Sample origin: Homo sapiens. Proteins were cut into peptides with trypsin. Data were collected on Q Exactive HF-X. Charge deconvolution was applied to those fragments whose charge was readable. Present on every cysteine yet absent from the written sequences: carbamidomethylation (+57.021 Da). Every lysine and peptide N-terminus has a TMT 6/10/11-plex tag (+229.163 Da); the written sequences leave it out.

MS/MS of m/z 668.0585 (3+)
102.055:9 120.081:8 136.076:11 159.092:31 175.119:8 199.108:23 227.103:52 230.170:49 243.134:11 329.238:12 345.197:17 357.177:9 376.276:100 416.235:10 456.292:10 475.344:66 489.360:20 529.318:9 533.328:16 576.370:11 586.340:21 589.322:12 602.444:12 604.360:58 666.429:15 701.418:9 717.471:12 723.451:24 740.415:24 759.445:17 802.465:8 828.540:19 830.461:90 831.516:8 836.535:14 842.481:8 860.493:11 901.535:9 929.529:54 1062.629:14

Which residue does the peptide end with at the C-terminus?
K = lysine.

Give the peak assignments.
imm(E) 102.055; imm(F) 120.081; int(PE-CO) 199.108; int(PE) 227.103; cleaved tag 230.170; int(LE) 243.134; b1 329.238; int(LEN) 357.177; y1 376.276; y2 475.344; b3 533.328; a4 576.370; b4 604.360; b5 701.418; y4 717.471; a6 802.465; b6 830.461; y5 831.516; a7 901.535; b7 929.529

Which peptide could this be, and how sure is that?
VFGAPEVLENLEVK
Confidence: 0.99
Could also be: nothing close

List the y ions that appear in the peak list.
y1, y2, y4 and y5.